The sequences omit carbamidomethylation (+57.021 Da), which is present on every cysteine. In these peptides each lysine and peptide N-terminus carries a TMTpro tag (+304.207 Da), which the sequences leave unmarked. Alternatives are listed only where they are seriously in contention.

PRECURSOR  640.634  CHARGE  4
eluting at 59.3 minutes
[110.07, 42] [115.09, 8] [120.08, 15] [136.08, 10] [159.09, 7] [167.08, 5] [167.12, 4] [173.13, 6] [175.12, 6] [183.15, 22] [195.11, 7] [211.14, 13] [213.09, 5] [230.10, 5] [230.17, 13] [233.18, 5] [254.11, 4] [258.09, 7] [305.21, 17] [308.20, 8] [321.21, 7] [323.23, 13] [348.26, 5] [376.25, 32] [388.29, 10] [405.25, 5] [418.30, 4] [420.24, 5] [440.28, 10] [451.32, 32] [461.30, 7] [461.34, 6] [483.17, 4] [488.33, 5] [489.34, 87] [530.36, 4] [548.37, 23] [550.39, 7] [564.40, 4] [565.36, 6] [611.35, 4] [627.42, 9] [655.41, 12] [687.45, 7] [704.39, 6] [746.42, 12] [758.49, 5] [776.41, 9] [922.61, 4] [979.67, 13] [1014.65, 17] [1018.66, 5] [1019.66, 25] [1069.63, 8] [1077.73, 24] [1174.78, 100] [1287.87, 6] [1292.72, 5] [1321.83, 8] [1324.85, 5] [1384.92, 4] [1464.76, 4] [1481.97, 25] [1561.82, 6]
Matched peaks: 451.32 is y1, 548.37 is y2, 1077.73 is y4, 1174.78 is y5, 1287.87 is y6, 1384.92 is y7, 1481.97 is y8, 376.25 is b1, 489.34 is b2, 746.42 is b4, 530.36 is y2-H2O, 348.26 is a1, 461.34 is a2, 167.12 is internal PP-CO, 183.15 is internal IP-CO, 195.11 is internal PP, 211.14 is internal IP, 230.10 is internal PC-CO, 258.09 is internal PC, 308.20 is internal PPL, 405.25 is internal PPLP, 627.42 is internal PPK, 305.21 is whole tag
Rank 1: AIPCSSSAPPLPPKPK
Probability: 99%
Molecular formula: C98[13C]21H198N22[15N]6O30S
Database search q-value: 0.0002
Precursor neutral mass: 2558.507 Da
Stretches of unproven order: P3-C4, S5-A8, P13-K14

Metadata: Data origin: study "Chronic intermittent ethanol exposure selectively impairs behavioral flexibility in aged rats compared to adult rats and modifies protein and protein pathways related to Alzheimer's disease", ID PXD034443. Sample from Rattus norvegicus. Sample conditions: material: hippocampus; time: young adult (8 weeks old at start); tmt mix: ethanol gavage and water gavage rats; fraction: 17. Proteolytic enzyme: trypsin. Instrument used: Q Exactive HF.